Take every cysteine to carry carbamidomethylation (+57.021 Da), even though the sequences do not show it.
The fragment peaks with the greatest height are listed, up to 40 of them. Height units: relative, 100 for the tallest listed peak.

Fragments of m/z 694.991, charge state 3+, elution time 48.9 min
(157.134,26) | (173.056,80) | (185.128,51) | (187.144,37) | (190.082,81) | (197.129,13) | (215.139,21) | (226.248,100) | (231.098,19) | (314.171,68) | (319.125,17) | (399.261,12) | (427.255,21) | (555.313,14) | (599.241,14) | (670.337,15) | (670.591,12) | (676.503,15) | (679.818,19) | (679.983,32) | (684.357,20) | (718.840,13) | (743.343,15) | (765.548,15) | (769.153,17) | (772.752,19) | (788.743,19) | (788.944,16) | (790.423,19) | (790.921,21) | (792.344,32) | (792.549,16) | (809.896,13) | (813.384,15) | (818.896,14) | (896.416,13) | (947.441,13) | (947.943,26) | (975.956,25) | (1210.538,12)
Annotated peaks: 190.082 -> y2 +GN; 319.125 -> y3 +E; 185.128 -> b2 +IA; 314.171 -> b3 +E; 427.255 -> b4 +I; 555.313 -> b5 +Q; 684.357 -> b6 +E; 718.840 -> b12^2+; 818.896 -> b14^2+ +IS; 947.441 -> b16^2+ +QE; 975.956 -> b17^2+ +G; 173.056 -> y2-NH3; 809.896 -> b14-H2O^2+; 157.134 -> a2; 399.261 -> a4; 231.098 -> int(ET); 947.943 -> b16^2+ isotope
Match: IAEIQEETEQQHISQEGN
Chance of being right: 99%
Formula: C85H135N25O36
Cleavages seen: 10 of 17
Measured neutral mass: 2081.951 Da
Stretches of unproven order: I1-A2, E7-H12, I13-S14

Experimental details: Origin (species): Arabidopsis thaliana. The sample: strain: Col-0; genotype: wild type; material: root; treatment: abscisic acid (ABA); dose: 50 µM; time: 0 min; extract: phosphopeptide enrichment (HAMMOC). The digestion used trypsin. Peptides were fragmented with HCD and the spectra were recorded on Q Exactive.